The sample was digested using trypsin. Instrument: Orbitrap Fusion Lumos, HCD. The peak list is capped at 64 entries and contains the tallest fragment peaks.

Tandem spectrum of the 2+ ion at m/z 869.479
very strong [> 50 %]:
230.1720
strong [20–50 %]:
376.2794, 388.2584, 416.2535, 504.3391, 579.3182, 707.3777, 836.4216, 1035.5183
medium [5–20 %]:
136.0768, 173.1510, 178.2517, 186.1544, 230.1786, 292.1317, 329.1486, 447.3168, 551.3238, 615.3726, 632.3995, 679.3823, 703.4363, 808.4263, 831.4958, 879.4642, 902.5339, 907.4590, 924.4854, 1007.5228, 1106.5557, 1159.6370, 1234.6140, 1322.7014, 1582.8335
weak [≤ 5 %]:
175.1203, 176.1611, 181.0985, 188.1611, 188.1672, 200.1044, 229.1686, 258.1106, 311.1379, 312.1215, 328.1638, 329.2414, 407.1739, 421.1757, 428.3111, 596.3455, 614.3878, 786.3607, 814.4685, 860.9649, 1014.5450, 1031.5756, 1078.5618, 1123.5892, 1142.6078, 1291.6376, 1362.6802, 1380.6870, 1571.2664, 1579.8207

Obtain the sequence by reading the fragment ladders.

The precursor sits at m/z 869.479 with charge 2+, so the neutral mass is 1736.943 Da.

The y ions, taken from the C-terminus, build up from water plus a proton (19.018):
y1 376.2794: +357.2616 = K(+229.16)
y2 447.3168: +71.0374 = A
y3 504.3391: +57.0223 = G
y4 632.3995: +128.0604 = Q
y5 703.4363: +71.0368 = A
y6 831.4958: +128.0595 = Q
y7 902.5339: +71.0381 = A
y8 1031.5756: +129.0417 = E
y9 1159.6370: +128.0614 = Q
y10 1322.7014: +163.0644 = Y
Step from the last y ion to MH+: 415.25 = W with the terminal +229.16

For the b series, read from the N-terminus and start from a proton (1.007):
b1 416.2535: +415.2462 = W with the terminal +229.16
b2 579.3182: +163.0647 = Y
b3 707.3777: +128.0595 = Q
b4 836.4216: +129.0439 = E
b5 907.4590: +71.0374 = A
b6 1035.5183: +128.0593 = Q
b7 1106.5557: +71.0374 = A
b8 1234.6140: +128.0583 = Q
b9 1291.6376: +57.0236 = G
b10 1362.6802: +71.0426 = A
From: last b ion; to: whole peptide (MH+ - H2O); difference: 357.26 = K(+229.16)

Peptide match (tmt)-WYQEAQAQGAK(tmt); calc. mass 1736.925 Da.

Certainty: 99%
Ions assigned: y1 (376.2794), y2 (447.3168), y3 (504.3391), y4 (632.3995), y5 (703.4363), y6 (831.4958), y7 (902.5339), y8 (1031.5756), y9 (1159.6370), y10 (1322.7014), b1 (416.2535), b2 (579.3182), b3 (707.3777), b4 (836.4216), b5 (907.4590), b6 (1035.5183), b7 (1106.5557), b8 (1234.6140), b9 (1291.6376), b10 (1362.6802), y4-H2O (614.3878), y4-NH3 (615.3726), y6-NH3 (814.4685), y8-NH3 (1014.5450), y9-NH3 (1142.6078), a1 (388.2584), a2 (551.3238), a3 (679.3823), a4 (808.4263), a5 (879.4642), a6 (1007.5228), a7 (1078.5618), parent-NH3(2+) (860.9649), internal AQ (200.1044), internal QE (258.1106), internal YQ (292.1317), internal QEA-H2O (311.1379), internal QAQ (328.1638), internal QEA (329.1486), internal YQE (421.1757), Y immonium (136.0768), tag ion (230.1720)